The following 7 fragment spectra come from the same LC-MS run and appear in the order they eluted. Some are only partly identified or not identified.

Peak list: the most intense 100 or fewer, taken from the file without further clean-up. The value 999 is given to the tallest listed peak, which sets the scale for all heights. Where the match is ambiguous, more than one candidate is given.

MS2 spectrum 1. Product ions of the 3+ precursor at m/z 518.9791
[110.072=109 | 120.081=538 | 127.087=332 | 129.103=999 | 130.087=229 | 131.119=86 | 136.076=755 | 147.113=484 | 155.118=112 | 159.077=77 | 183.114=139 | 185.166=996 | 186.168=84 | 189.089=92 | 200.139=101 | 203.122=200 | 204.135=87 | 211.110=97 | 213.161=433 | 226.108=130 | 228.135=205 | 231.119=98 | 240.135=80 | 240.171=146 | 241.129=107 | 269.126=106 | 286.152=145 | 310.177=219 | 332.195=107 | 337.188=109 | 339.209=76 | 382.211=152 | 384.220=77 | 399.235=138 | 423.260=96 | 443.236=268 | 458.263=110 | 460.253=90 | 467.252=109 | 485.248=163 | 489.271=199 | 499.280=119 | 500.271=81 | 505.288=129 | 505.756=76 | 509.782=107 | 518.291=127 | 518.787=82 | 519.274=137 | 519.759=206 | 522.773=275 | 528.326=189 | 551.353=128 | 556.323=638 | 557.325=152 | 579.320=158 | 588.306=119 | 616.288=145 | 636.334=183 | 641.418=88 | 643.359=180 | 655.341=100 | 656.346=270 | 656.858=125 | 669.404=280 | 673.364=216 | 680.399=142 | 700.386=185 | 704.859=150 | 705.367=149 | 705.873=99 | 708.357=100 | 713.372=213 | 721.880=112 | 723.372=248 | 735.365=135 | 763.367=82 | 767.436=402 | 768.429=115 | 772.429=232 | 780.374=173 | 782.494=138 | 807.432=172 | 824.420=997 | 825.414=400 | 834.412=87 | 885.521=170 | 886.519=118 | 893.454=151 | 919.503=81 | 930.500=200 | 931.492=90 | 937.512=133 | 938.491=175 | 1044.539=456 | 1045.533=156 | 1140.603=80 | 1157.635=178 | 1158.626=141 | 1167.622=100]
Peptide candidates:
  RTGQIILVNNIQGK via the M+1 peak (near certain)
Modifications: none
Ion assignments: 129.103 y1-H2O, 130.087 y1-NH3, 147.113 y1, 204.135 y2, 241.129 b2-NH3, 332.195 y3, 337.188 y6²⁺, 443.236 b4, 528.326 a5, 556.323 b5, 557.325 b5+i, 656.346 y6-NH3, 669.404 b6, 673.364 y6, 772.429 y7, 782.494 b7, 885.521 y8, 886.519 y8+i

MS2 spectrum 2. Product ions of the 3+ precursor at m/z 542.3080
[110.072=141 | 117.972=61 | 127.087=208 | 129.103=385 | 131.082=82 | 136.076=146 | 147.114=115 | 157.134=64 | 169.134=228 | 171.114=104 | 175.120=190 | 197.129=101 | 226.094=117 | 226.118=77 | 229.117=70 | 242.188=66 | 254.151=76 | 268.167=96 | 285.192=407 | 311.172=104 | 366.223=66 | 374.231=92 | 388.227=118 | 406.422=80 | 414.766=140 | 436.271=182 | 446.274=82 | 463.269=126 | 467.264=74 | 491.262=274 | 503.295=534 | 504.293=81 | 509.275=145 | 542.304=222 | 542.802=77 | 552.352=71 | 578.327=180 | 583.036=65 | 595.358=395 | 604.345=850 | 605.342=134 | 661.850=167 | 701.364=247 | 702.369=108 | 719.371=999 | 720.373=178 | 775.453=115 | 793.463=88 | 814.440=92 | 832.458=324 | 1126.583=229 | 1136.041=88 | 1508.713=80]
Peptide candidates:
  (+43.01)-IKPVGGPTLDTGSALR (toss-up)
  IK(+43.01)PVGGPTLDTGSALR (long shot)
The doubt is over which residue is modified.
Ion assignments, assuming the first: 129.103 a1, 169.134 PV-CO internal, 175.120 y1, 197.129 PV internal, 229.117 LD internal, 254.151 PVG internal, 268.167 b2-NH3, 285.192 b2, 311.172 PVGG internal, 388.227 b8-H2O²⁺, 446.274 y4, 503.295 y5, 509.275 PVGGPT internal, 542.304 prec³⁺, 578.327 b6-NH3, 595.358 b6, 604.345 y6, 701.364 y7-H2O, 702.369 y7-H2O+i, 719.371 y7, 720.373 y7+i, 775.453 b8-H2O, 793.463 b8, 814.440 y8-H2O, 832.458 y8, 1126.583 y12-H2O

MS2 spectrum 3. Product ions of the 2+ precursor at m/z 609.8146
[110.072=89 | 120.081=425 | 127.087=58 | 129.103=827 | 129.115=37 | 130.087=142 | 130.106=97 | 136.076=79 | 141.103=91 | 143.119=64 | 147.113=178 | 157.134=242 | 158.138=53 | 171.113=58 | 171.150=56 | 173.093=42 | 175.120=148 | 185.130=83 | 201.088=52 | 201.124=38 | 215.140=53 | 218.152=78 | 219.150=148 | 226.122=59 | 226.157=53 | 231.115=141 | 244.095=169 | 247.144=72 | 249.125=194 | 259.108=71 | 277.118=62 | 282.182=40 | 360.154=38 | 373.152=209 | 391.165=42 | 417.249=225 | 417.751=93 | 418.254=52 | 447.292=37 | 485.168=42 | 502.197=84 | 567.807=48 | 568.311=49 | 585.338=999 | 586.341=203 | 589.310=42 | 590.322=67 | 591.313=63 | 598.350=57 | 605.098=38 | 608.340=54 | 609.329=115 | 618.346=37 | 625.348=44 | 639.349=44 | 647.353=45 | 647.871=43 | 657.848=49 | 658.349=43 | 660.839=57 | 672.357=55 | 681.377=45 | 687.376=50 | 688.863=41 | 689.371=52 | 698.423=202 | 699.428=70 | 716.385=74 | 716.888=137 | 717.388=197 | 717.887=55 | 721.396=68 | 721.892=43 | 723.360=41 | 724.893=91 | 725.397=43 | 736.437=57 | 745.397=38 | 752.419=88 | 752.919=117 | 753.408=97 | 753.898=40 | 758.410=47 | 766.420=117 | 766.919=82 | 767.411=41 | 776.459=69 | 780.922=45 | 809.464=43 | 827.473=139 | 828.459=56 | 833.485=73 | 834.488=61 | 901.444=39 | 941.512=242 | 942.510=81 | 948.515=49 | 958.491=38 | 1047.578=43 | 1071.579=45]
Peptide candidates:
  EFNELPAIER via the M+1 peak (near certain)
Modifications: none
Ion assignments: 120.081 F immonium, 129.115 R immonium, 175.120 y1, 249.125 a2, 259.108 b2-H2O, 277.118 b2, 282.182 LPA internal, 373.152 b3-H2O, 391.165 b3, 417.249 y3, 418.254 y3+i, 502.197 b4-H2O, 568.311 y5-NH3, 585.338 y5, 586.341 y5+i, 698.423 y6, 699.428 y6+i, 809.464 y7-H2O, 827.473 y7, 941.512 y8, 942.510 y8+i

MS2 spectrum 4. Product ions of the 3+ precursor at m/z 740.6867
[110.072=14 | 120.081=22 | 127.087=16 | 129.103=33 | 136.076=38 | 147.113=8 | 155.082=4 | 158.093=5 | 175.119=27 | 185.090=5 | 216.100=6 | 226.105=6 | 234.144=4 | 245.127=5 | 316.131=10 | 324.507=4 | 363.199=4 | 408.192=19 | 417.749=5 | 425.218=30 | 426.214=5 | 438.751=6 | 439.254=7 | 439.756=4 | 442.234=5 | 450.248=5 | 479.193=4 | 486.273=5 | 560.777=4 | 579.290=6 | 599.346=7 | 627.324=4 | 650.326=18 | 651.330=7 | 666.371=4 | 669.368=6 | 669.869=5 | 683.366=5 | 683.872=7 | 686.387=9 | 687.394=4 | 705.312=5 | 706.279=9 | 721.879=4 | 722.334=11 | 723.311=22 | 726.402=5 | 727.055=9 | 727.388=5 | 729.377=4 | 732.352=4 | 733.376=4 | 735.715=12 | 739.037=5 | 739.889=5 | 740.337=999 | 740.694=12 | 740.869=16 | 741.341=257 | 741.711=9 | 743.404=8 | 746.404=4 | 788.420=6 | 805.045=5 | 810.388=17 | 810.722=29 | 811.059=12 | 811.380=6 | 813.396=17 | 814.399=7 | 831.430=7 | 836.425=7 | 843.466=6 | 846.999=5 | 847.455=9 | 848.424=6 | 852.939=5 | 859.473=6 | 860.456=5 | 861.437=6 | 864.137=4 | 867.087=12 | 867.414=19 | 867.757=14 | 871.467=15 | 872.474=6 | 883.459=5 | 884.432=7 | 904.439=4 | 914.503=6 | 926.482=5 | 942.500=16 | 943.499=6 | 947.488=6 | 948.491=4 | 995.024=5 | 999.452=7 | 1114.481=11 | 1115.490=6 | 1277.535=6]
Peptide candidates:
  RTIDLSGQAYDDAYAEFQR via the M+1 peak (near certain)
Modifications: none
Ion assignments: 120.081 F immonium, 136.076 Y immonium, 158.093 y1-NH3, 175.119 y1, 363.199 b7-H2O²⁺, 450.248 y3, 486.273 b4, 579.290 y4, 599.346 b5, 650.326 y5, 651.330 y5+i, 669.368 b6-NH3, 686.387 b6, 687.394 b6+i, 743.404 b7, 813.396 y6, 814.399 y6+i, 843.466 a8, 871.467 b8, 872.474 b8+i, 884.432 y7, 914.503 a9, 942.500 b9, 943.499 b9+i, 999.452 y8, 1114.481 y9, 1115.490 y9+i, 1277.535 y10

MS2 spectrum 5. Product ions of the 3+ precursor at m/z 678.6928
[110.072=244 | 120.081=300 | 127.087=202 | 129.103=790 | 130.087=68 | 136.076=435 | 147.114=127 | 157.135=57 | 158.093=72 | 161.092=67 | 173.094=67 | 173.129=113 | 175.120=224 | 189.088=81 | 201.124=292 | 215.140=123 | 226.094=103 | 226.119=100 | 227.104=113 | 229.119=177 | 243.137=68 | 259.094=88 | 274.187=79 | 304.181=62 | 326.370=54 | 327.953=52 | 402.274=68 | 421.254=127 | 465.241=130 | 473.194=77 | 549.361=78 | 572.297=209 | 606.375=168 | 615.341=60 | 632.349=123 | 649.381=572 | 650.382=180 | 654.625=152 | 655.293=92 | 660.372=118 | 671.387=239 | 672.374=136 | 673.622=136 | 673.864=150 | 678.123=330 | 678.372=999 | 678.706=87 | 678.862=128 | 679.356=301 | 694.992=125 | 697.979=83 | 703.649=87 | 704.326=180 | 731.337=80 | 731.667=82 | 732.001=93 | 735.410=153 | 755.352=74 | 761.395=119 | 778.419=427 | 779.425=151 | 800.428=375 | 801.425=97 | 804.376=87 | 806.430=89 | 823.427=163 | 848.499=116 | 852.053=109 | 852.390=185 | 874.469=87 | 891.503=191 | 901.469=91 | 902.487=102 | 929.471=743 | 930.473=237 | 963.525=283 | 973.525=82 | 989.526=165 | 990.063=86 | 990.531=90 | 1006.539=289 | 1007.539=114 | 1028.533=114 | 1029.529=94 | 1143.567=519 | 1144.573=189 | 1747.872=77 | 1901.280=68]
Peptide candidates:
  TSGRVAVEEVDLEGK(+43.01)FVR (very likely)
Modifications: carbamylation on K15
Ion assignments: 120.081 F immonium, 158.093 y1-NH3, 161.092 a2, 175.120 y1, 189.088 b2, 201.124 VE-CO internal, 215.140 LE-CO internal, 229.119 VE internal, 243.137 LE internal, 259.094 EE internal, 274.187 y2, 421.254 y3, 465.241 b9²⁺, 572.297 b11²⁺, 632.349 y5-NH3, 649.381 y5, 650.382 y5+i, 671.387 b7, 761.395 y6-NH3, 778.419 y6, 779.425 y6+i, 800.428 b8, 801.425 b8+i, 874.469 y7-NH3, 891.503 y7, 929.471 b9, 930.473 b9+i, 989.526 y8-NH3, 990.531 y8-NH3+i, 1006.539 y8, 1007.539 y8+i, 1028.533 b10, 1029.529 b10+i, 1143.567 b11, 1144.573 b11+i

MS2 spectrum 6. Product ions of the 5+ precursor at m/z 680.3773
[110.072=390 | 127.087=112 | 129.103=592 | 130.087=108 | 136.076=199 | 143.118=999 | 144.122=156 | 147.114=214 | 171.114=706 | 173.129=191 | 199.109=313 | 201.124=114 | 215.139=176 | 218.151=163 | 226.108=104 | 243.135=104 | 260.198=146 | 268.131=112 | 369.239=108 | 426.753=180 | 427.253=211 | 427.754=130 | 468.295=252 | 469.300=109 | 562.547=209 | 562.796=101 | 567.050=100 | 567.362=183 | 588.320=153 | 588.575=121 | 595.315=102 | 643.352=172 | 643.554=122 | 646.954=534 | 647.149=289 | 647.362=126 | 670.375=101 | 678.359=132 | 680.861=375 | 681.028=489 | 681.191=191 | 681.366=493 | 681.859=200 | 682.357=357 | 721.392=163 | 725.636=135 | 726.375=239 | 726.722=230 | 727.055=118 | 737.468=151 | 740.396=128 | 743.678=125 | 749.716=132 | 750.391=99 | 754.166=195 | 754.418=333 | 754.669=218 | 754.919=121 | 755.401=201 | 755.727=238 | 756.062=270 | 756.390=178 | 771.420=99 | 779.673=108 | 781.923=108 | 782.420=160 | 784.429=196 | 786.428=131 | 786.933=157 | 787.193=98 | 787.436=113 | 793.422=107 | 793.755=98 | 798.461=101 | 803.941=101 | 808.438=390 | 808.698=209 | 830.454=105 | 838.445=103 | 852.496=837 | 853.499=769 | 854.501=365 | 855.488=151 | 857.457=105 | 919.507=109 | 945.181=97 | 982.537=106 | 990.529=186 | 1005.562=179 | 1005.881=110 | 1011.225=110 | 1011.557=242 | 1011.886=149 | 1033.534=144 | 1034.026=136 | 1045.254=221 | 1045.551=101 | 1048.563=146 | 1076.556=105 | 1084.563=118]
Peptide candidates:
  GLPTSLTELHLDGNKINKLDADSLN(+0.98)GLVHLAK (very likely)
Modifications: deamidation on N25
Ion assignments: 110.072 H immonium, 129.103 y1-H2O, 130.087 y1-NH3, 143.118 a2, 144.122 a2+i, 147.114 y1, 171.114 b2, 201.124 y2-NH3, 218.151 y2, 369.239 y7²⁺, 426.753 y8²⁺, 468.295 y4, 469.300 y4+i, 567.362 y5, 670.375 b7, 737.468 y7, 852.496 y8, 853.499 y8+i, 854.501 y8+2i

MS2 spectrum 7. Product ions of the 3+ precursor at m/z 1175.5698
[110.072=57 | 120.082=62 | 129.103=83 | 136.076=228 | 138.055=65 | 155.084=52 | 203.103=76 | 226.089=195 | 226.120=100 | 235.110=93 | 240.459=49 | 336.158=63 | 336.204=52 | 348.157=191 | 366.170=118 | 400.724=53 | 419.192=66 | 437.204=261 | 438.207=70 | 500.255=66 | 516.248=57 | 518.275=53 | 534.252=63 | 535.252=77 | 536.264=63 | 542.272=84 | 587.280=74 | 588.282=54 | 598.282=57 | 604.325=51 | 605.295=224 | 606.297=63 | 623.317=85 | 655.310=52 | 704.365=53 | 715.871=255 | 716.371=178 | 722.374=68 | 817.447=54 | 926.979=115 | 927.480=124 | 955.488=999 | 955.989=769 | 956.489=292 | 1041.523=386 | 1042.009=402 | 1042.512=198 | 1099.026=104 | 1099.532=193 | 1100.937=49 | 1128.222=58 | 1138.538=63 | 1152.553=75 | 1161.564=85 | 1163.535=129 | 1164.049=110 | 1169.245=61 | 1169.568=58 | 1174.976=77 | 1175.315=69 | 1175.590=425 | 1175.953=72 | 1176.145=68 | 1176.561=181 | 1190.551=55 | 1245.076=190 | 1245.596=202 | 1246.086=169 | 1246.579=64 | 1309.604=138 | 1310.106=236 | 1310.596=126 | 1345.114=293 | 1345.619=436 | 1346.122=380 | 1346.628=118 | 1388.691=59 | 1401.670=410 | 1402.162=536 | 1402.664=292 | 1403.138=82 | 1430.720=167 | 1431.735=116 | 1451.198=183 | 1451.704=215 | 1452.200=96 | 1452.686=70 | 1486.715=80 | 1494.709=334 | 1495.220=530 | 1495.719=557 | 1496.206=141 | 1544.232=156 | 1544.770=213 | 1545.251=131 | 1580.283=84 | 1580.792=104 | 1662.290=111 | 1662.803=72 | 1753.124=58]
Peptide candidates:
  TTYAVSVIAEYEDGDGPPLDGEETTLEVRGSPR via the M+1 peak (near certain)
Modifications: none
Ion assignments: 136.076 Y immonium, 155.084 GP internal, 203.103 b2, 235.110 YA internal, 336.158 TYA internal, 336.204 y6²⁺, 348.157 b3-H2O, 366.170 b3, 400.724 y7²⁺, 419.192 b4-H2O, 437.204 b4, 438.207 b4+i, 536.264 b5, 605.295 b6-H2O, 606.297 b6-H2O+i, 623.317 b6, 704.365 b7-H2O, 715.871 y13²⁺, 716.371 y13²⁺+i, 722.374 b7, 817.447 b8-H2O, 926.979 y17²⁺, 927.480 y17²⁺+i, 955.488 y18²⁺, 955.989 y18²⁺+i, 956.489 y18²⁺+2i, 1041.523 y20²⁺, 1099.026 y21²⁺, 1099.532 y21²⁺+i, 1163.535 y22²⁺, 1169.245 prec-H2O³⁺, 1245.076 y23²⁺, 1309.604 y24²⁺, 1310.106 y24²⁺+i, 1310.596 y24²⁺+2i, 1345.114 y25²⁺, 1345.619 y25²⁺+i, 1346.122 y25²⁺+2i, 1346.628 y25²⁺+3i, 1401.670 y26²⁺, 1402.162 y26²⁺+i, 1402.664 y26²⁺+2i, 1430.720 y13, 1431.735 y13+i, 1451.198 y27²⁺, 1451.704 y27²⁺+i, 1452.200 y27²⁺+2i, 1494.709 y28²⁺, 1495.220 y28²⁺+i, 1495.719 y28²⁺+2i, 1544.232 y29²⁺

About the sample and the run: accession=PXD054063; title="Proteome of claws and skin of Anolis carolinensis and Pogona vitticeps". The study's record names Anolis carolinensis and Pogona vitticeps. Conditions of this sample: material: back skin. Digestion protease: trypsin. Instrument and fragmentation method: Orbitrap Exploris 480, HCD.